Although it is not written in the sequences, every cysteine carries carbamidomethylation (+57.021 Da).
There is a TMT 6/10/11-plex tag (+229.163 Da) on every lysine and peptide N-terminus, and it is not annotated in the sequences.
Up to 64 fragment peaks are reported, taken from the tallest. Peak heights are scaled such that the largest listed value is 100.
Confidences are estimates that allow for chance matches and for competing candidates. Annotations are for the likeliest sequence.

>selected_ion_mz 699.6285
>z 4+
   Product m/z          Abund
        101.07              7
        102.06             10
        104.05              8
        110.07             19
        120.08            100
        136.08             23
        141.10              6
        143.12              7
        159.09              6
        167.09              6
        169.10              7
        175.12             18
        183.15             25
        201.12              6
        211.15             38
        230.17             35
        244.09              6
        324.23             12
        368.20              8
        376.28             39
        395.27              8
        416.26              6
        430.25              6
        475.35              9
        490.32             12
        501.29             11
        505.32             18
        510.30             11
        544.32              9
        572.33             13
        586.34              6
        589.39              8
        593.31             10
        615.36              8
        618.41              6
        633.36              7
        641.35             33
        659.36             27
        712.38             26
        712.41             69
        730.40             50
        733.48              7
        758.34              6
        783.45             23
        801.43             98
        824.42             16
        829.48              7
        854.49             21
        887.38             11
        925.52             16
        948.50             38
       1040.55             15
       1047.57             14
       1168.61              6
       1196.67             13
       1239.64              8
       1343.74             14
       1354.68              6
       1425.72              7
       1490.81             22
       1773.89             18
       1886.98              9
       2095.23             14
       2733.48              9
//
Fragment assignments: y1 +R at 175.12, y4 +AVA at 416.26, y5 +Q at 544.32, y6 +A at 615.36, y7 +P at 712.41, y8 +A at 783.45, y9 +A at 854.49, y10 +A at 925.52, y11 +D at 1040.55, y12 +Q at 1168.61, y13 +A at 1239.64, y14 +D at 1354.68, y15 +A at 1425.72, b2 +EA at 430.25, b3 +A at 501.29, b4 +A at 572.33, b5 +S at 659.36, b6 +A at 730.40, b7 +A at 801.43, b8 +F at 948.50, b9 +V at 1047.57, b5-H2O at 641.35, b6-H2O at 712.38, internal AP-CO at 141.10, internal AP at 169.10, internal PL-CO at 183.15, internal PL at 211.15, internal QD at 244.09, internal PLI at 324.23, internal APAQ at 368.20, internal PLIA at 395.27, internal PLIAD at 510.30, Imm-Q at 101.07, Imm-E at 102.06, Imm-F at 120.08, cleaved tag at 230.17
Peptide call: EAAASAAFVPLIADAQDAAAPAQAVAR
Est. probability: 99%
Mass error: +1.2 ppm; Bond coverage: 21 of 26; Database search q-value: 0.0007; From protein: 6-phosphogluconolactonase (pgl, Q0JY27); Species: Cupriavidus necator

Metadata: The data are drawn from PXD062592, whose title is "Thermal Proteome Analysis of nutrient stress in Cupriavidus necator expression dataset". Sample from Cupriavidus necator H16. The sample: strain: H16; material: cells. The digesting enzyme was trypsin. The mass spectrometer was Q Exactive. Note that fragments of known charge are reported as if singly charged.